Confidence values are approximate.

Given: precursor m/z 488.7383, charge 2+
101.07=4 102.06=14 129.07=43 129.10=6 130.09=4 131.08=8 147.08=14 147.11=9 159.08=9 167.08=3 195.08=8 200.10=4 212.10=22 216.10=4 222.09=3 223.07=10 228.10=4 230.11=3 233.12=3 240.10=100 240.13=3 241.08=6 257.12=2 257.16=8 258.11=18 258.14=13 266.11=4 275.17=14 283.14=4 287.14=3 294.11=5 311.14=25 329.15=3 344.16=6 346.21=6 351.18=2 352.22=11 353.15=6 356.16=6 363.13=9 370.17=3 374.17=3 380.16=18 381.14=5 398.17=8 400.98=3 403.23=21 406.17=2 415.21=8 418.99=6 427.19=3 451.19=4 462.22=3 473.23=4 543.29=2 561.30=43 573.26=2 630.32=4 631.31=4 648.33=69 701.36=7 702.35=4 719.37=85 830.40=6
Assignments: 147.11: y1 +K, 275.17: y2 +Q, 346.21: y3 +A, 403.23: y4 +G, 561.30: y6 +AS, 648.33: y7 +S, 719.37: y8 +A, 258.11: b2 +EQ, 329.15: b3 +A, 129.10: y1-H2O, 130.09: y1-NH3, 257.16: y2-H2O, 258.14: y2-NH3, 473.23: y5-NH3, 543.29: y6-H2O, 630.32: y7-H2O, 701.36: y8-H2O, 351.18: y8-H2O²⁺, 830.40: y9-NH3, 415.21: y9-H2O²⁺, 240.10: b2-H2O, 241.08: b2-NH3, 311.14: b3-H2O, 398.17: b4-H2O, 102.06: a1, 230.11: a2, 129.07: internal GA, 131.08: internal AS-CO, 159.08: internal AS, 200.10: internal QA, 216.10: internal ASG, 257.12: internal GAQ, 287.14: internal QAS, 344.16: internal SGAQ, 101.07: immonium Q
Matches:
* EQASASGAQK: confident, 99%
Modifications: none
Calculated mass: 975.4621 Da
Mass error: -0.1 ppm
Intensity explained: 77%
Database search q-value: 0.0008
Protein match: Semenogelin-2 (SEMG2, Q02383)
Residues: 174-183
Stretches of unproven order: E1-Q2, A5-S6

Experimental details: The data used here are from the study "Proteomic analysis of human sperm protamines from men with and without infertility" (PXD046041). Organism of origin: Homo sapiens. Recorded for this sample: material: sperm; extract: acid-extracted protamines, gel bands of protamine 1 and 2. The protease here was trypsin. Which instrument? Orbitrap Fusion Lumos.